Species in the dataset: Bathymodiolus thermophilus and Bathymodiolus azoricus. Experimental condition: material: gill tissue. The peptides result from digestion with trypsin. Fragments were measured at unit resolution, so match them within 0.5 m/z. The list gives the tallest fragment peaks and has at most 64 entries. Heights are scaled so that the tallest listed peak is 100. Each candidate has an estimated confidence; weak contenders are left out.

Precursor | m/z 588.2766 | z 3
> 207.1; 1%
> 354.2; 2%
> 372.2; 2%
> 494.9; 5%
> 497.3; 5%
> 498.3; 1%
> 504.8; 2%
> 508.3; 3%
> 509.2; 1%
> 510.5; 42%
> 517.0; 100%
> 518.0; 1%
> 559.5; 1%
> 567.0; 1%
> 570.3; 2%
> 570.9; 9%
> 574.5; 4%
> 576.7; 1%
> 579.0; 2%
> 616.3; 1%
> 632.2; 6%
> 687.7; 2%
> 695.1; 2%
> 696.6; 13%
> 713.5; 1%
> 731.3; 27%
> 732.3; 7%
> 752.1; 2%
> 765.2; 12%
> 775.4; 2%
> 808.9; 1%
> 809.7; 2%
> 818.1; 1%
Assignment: SFHEDDTRPFGVNNK [99%]
Modifications: none
Formula: C76H111N23O26
Theoretical neutral mass: 1761.8071 Da
Mass error: +0.5 ppm
Bond coverage: 7 of 14
Observed mass: 1761.808 Da
Ions assigned: [(372.2, "b3"), (494.9, "b8++"), (510.5, "y13+++"), (517.0, "y9++"), (574.5, "y10++"), (632.2, "y11++"), (695.1, "b12++"), (696.6, "y12++"), (731.3, "b6"), (732.3, "b6 isotope"), (765.2, "y13++"), (775.4, "y7")]